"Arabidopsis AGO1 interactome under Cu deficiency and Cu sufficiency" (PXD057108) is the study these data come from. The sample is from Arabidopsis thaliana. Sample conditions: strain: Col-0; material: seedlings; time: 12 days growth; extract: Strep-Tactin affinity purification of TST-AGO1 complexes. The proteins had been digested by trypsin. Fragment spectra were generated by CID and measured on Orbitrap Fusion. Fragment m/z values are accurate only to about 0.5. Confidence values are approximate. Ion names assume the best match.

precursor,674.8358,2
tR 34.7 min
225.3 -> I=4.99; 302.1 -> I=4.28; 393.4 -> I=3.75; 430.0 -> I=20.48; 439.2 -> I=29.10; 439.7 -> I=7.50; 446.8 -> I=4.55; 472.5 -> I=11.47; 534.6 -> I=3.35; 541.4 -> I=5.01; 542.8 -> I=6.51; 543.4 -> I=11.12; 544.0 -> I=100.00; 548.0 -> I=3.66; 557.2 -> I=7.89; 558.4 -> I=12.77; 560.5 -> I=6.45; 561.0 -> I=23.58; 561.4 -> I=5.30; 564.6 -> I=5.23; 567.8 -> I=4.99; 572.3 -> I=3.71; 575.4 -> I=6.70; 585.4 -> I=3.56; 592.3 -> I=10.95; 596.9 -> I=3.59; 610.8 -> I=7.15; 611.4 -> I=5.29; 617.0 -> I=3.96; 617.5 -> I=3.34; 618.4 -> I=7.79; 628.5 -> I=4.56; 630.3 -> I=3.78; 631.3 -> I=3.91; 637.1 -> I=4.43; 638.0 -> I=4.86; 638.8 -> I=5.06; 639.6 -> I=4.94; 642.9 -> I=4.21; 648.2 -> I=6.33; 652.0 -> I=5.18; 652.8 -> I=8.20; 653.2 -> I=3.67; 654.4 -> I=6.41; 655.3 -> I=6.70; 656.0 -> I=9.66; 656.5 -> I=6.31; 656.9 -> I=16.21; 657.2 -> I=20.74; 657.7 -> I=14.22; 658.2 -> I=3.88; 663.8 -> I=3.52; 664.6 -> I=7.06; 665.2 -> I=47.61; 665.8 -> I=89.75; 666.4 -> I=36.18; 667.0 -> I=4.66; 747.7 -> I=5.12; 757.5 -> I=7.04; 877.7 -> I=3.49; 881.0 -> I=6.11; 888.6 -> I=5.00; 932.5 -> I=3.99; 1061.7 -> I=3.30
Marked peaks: 439.2: y7(2+); 472.5: b5; 575.4: y4-17; 585.4: b6; 592.3: y4; 665.8: prec-18(2+); 757.5: b8; 877.7: y7
Top hit: LGGEDIGDNFRR (strong)
Modifications: none; Formula: C56H89N19O20; Calculated mass: 1347.6531 Da; Matched intensity: 23%